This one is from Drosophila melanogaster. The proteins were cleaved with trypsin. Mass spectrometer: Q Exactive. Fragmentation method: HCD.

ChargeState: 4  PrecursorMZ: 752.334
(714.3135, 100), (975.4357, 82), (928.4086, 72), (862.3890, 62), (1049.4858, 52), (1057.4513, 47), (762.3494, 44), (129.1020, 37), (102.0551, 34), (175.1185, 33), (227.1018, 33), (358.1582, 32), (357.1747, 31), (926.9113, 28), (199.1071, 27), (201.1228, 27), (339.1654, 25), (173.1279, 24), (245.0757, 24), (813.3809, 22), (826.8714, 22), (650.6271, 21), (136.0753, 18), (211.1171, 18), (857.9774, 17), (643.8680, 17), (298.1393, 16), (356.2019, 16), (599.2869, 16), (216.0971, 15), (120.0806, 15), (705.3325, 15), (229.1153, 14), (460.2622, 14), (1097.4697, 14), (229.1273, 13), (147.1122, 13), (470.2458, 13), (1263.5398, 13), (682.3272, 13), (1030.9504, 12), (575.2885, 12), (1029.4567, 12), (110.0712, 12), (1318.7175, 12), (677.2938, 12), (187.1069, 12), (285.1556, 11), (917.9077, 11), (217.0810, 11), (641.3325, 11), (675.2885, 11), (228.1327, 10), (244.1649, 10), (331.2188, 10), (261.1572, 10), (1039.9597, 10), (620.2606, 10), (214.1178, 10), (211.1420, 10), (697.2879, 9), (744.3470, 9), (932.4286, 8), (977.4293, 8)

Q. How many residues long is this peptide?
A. 25 residues long.

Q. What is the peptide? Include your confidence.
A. {"RAQNEDVDEPEAEGLLYEEEDDERR": "99%"}

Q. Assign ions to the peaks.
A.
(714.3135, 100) [b6], (975.4357, 82) [y16(2+)], (928.4086, 72) [b8], (862.3890, 62) [y14(2+)], (1049.4858, 52) [unknown], (1057.4513, 47) [b9], (762.3494, 44) [y12(2+)], (129.1020, 37) [unknown], (102.0551, 34) [imm. E], (175.1185, 33) [y1], (227.1018, 33) [internal EP], (358.1582, 32) [unknown], (357.1747, 31) [unknown], (926.9113, 28) [y15(2+)], (199.1071, 27) [internal EP-CO], (201.1228, 27) [unknown], (339.1654, 25) [unknown], (173.1279, 24) [unknown], (245.0757, 24) [internal ED], (813.3809, 22) [b7], (826.8714, 22) [y13(2+)], (650.6271, 21) [y16(3+)], (136.0753, 18) [imm. Y], (211.1171, 18) [b2-NH3], (857.9774, 17) [unknown], (643.8680, 17) [unknown], (298.1393, 16) [internal PEA], (356.2019, 16) [b3], (599.2869, 16) [b5], (216.0971, 15) [unknown], (120.0806, 15) [unknown], (705.3325, 15) [unknown], (229.1153, 14) [unknown], (460.2622, 14) [y3], (1097.4697, 14) [y18(2+)], (229.1273, 13) [unknown], (147.1122, 13) [unknown], (470.2458, 13) [b4], (1263.5398, 13) [unknown], (682.3272, 13) [unknown], (1030.9504, 12) [y17-H2O(2+)], (575.2885, 12) [y4], (1029.4567, 12) [a9], (110.0712, 12) [unknown], (1318.7175, 12) [unknown], (677.2938, 12) [y10(2+)], (187.1069, 12) [unknown], (285.1556, 11) [unknown], (917.9077, 11) [y15-H2O(2+)], (217.0810, 11) [internal ED-CO], (641.3325, 11) [unknown], (675.2885, 11) [unknown], (228.1327, 10) [unknown], (244.1649, 10) [unknown], (331.2188, 10) [y2], (261.1572, 10) [unknown], (1039.9597, 10) [y17(2+)], (620.2606, 10) [unknown], (214.1178, 10) [unknown], (211.1420, 10) [unknown], (697.2879, 9) [b6-NH3], (744.3470, 9) [unknown], (932.4286, 8) [unknown], (977.4293, 8) [unknown]

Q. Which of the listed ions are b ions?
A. b3, b4, b5, b6, b7, b8 and b9.